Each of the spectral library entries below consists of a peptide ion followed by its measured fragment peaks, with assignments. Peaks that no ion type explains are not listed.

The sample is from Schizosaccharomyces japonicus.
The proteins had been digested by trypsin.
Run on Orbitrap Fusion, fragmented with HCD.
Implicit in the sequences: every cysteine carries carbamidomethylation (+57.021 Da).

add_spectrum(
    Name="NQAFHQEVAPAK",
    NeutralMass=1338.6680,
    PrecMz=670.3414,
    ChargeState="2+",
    moz=np.array([226.082, 243.109, 314.145, 315.203, 386.240, 549.295, 661.830, 742.424, 855.383, 879.460, 954.442, 1008.437, 1025.486, 1097.567]),
    int=np.array([25, 61, 26, 97, 58, 30, 94, 52, 47, 70, 51, 36, 100, 83]),
    label=["b2-NH3", "b2", "b3", "y3", "y4", "y10^2", "parent-NH3^2", "y7", "b7", "y8", "b8", "b9-NH3", "b9", "y10"]
)
Estimated confidence: 99%

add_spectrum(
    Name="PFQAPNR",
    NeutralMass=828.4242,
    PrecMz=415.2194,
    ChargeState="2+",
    moz=np.array([158.092, 175.118, 217.133, 245.127, 369.186, 386.216, 457.252, 568.287, 585.311, 732.379]),
    int=np.array([7, 15, 40, 12, 14, 25, 31, 23, 100, 90]),
    label=["y1-NH3", "y1", "a2", "b2", "y3-NH3", "y3", "y4", "y5-NH3", "y5", "y6"]
)
Estimated confidence: 99%